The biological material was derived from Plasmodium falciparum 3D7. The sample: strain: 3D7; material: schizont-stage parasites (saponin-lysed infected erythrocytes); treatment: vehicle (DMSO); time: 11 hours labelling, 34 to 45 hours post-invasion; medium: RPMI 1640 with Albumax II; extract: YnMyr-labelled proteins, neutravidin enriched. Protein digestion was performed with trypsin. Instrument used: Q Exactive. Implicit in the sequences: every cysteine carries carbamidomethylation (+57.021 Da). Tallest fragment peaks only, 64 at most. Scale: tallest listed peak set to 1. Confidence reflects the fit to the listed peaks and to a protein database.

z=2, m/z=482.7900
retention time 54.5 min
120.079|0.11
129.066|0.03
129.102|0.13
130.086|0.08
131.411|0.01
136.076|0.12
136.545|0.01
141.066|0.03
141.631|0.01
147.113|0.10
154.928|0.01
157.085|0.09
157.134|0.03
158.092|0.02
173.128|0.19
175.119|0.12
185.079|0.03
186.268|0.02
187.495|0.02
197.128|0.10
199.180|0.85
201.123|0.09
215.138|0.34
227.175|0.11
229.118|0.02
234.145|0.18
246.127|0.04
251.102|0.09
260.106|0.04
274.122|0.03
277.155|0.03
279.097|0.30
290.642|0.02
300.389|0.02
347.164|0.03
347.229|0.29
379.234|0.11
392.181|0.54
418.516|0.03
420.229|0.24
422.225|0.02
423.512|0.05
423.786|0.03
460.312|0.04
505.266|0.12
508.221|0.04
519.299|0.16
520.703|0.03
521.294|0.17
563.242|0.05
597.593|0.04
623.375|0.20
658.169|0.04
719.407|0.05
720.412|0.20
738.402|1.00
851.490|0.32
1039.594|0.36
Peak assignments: 147.113 = y1; 234.145 = y2; 347.229 = y3; 460.312 = y4; 623.375 = y5; 738.402 = y6; 851.490 = y7; 227.175 = b2; 505.266 = b4; 129.102 = y1-H2O; 130.086 = y1-NH3; 199.180 = a2; 173.128 = internal LS-CO; 201.123 = internal LS; 229.118 = internal ID; 251.102 = internal DY-CO; 277.155 = internal YL; 279.097 = internal DY; 392.181 = internal IDY; 136.076 = imm Y
Top candidate: IIDYLLSK
ID confidence: 0.99
Competing matches: none in contention
Modified residues: none; Formula: C46H77N9O13; Explained intensity: 63%; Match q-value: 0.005; Protein's organism: Plasmodium falciparum; Neutral mass: 963.565 Da